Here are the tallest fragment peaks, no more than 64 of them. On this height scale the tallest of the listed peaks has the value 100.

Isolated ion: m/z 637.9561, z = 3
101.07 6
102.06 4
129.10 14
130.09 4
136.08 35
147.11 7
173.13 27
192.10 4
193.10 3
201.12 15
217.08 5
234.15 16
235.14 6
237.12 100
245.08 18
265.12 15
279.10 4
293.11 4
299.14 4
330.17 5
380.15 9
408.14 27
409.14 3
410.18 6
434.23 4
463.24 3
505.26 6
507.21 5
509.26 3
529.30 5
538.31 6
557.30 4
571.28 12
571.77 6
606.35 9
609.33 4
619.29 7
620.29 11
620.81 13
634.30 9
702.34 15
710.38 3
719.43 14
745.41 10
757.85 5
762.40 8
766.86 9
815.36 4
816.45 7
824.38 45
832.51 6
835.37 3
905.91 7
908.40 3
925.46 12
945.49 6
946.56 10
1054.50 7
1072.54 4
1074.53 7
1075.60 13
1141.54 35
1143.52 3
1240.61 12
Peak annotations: 147.11 is y1; 234.15 is y2; 434.23 is y4; 505.26 is y5; 634.30 is y6; 762.40 is y7; 925.46 is y8; 1054.50 is y9; 1141.54 is y10; 571.28 is y10++; 1240.61 is y11; 620.81 is y11++; 702.34 is y12++; 766.86 is y13++; 824.38 is y14++; 905.91 is y15++; 265.12 is b2; 380.15 is b3; 129.10 is y1-H2O; 130.09 is y1-NH3; 757.85 is y13-H2O++; 815.36 is y14-H2O++; 237.12 is a2; 217.08 is internal SE; 245.08 is internal DE; 279.10 is internal YD; 293.11 is internal EY; 408.14 is internal YDE; 507.21 is internal DEYV; 102.06 is imm E; 136.08 is imm Y
Best match: TYDEYVSEYKEAAESK
Certainty: confident
Monoisotopic mass: 1910.8422 Da
Explained intensity: 67%
Bonds covered: 14 of 15
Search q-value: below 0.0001
From protein: Lipoprotein (Celly_1069, F0REU3)
Location: 82-97
Stretches of unproven order: A13-E14

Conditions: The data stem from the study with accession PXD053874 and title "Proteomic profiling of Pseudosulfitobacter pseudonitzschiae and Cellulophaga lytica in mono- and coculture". Species in the dataset: Cellulophaga lytica and Pseudosulfitobacter pseudonitzschiae. The protein sample was treated with trypsin for digestion. Tandem mass spectra were obtained on Orbitrap Exploris 480 by means of HCD fragmentation.